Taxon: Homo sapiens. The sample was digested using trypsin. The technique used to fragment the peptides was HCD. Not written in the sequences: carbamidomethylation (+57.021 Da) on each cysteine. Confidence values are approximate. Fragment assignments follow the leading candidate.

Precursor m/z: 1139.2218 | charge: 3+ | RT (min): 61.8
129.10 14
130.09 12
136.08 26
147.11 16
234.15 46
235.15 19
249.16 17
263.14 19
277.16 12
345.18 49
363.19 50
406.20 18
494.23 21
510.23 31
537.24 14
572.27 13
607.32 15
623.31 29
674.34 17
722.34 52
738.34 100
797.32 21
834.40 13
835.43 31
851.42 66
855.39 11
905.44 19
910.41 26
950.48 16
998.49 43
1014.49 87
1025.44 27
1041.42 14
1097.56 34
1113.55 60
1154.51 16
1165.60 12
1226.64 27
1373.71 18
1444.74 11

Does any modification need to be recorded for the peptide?
Yes, it carries oxidation on M26.

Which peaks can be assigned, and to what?
129.10	y1-H2O
130.09	y1-NH3
136.08	immonium Y
147.11	y1
234.15	y2
235.15	int(VY-CO)
249.16	a2
263.14	int(VY)
277.16	b2
345.18	y3-H2O
363.19	y3
406.20	b3
510.23	y4
537.24	b4
623.31	y5
674.34	y6-CH4SO
738.34	y6
797.32	b6
851.42	y7
910.41	b7
950.48	y8-CH4SO
1014.49	y8
1025.44	b8
1113.55	y9
1226.64	y10
1373.71	y11
1444.74	y12

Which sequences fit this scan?
YLEMMELDIGDATQVYVAFLVYLDLM[Oxidation]ESK (0.99)

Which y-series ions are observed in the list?
y1, y2, y3, y4, y5, y6, y7, y8, y9, y10, y11 and y12.